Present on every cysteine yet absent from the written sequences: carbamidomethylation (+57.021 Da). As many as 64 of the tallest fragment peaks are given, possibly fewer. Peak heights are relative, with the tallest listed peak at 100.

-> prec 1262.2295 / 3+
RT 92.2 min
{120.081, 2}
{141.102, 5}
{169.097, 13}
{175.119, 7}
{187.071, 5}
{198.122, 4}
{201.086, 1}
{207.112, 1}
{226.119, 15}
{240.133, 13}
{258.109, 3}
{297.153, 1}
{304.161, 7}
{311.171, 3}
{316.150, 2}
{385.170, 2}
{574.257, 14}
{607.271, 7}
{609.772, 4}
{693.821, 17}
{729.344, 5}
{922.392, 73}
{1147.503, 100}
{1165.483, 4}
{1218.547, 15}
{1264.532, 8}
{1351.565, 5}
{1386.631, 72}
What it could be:
* DASSYLMMEHVSGALSDLSFGEAPAAPQPSMSSEER | 90%
Calculated monoisotopic mass: 3783.6702 Da | Intensity explained: 98% | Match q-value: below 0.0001 | Neutral mass: 3783.667 Da | Order taken from the database: D1-A2, S3-V11, G13-E22, P24-A25, P27-Q28, P29-M31, S32-E34
Fragment assignments:
120.08 → imm(F)
141.10 → internal AP-CO
169.10 → internal AP
175.12 → y1
187.07 → b2
198.12 → internal PQ-CO
201.09 → internal EA
226.12 → internal PQ
240.13 → internal APA
258.11 → internal GEA
304.16 → y2
311.17 → internal APAA
316.15 → internal LSD
574.26 → y10²⁺
607.27 → y5
609.77 → y11²⁺
693.82 → y13²⁺
729.34 → y14²⁺
922.39 → y8
1147.50 → y10
1218.55 → y11
1264.53 → b11
1351.57 → b12
1386.63 → y13

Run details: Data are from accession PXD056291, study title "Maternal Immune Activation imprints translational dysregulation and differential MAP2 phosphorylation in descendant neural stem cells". Derived from Mus musculus. Sample details: material: neural stem cell line from fetal forebrain. The proteins had been digested by trypsin. Instrument for these spectra: Q Exactive.